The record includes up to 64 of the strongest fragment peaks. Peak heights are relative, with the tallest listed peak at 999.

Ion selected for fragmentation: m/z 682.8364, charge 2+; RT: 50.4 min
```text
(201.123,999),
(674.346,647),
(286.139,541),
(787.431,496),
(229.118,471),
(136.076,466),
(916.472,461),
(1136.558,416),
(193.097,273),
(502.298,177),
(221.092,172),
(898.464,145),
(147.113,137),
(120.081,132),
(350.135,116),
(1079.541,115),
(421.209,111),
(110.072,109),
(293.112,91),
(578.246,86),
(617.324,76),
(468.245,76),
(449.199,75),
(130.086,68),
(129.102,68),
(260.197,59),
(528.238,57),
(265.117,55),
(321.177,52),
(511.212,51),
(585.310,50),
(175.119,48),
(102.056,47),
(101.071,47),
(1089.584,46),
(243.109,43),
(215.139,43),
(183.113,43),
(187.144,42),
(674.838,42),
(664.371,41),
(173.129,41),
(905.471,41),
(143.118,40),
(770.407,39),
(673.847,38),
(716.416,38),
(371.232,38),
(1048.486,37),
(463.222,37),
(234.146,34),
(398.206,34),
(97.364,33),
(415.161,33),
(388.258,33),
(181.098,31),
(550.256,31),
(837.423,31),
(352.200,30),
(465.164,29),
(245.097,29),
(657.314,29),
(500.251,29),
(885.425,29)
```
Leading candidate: DLGYELGDNQLK
Probability correct: 99%
Precursor mass error: -2.7 ppm | Matched intensity: 82% | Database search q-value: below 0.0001 | Taxon: Paracoccus denitrificans | Precursor neutral mass: 1363.658 Da | Stretches of unproven order: D1-L2
Fragment ions: 147.113: y1 | 260.197: y2 | 388.258: y3 | 502.298: y4 | 617.324: y5 | 674.346: y6 | 787.431: y7 | 916.472: y8 | 1079.541: y9 | 1136.558: y10 | 229.118: b2 | 286.139: b3 | 449.199: b4 | 578.246: b5 | 129.102: y1-H2O | 130.086: y1-NH3 | 371.232: y3-NH3 | 657.314: y6-NH3 | 770.407: y7-NH3 | 898.464: y8-H2O | 201.123: a2 | 421.209: a4 | 193.097: int GY-CO | 221.092: int GY | 243.109: int NQ | 265.117: int YE-CO | 293.112: int YE | 350.135: int GYE | 463.222: int LGYE | 101.071: imm. Q | 102.056: imm. E | 136.076: imm. Y

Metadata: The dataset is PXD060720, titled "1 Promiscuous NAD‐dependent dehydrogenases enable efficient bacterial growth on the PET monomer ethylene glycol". Sample from Paracoccus denitrificans SD1. Sample details: material: cells. Enzymatic digestion was performed using trypsin. Acquisition: HCD on Orbitrap Exploris 480.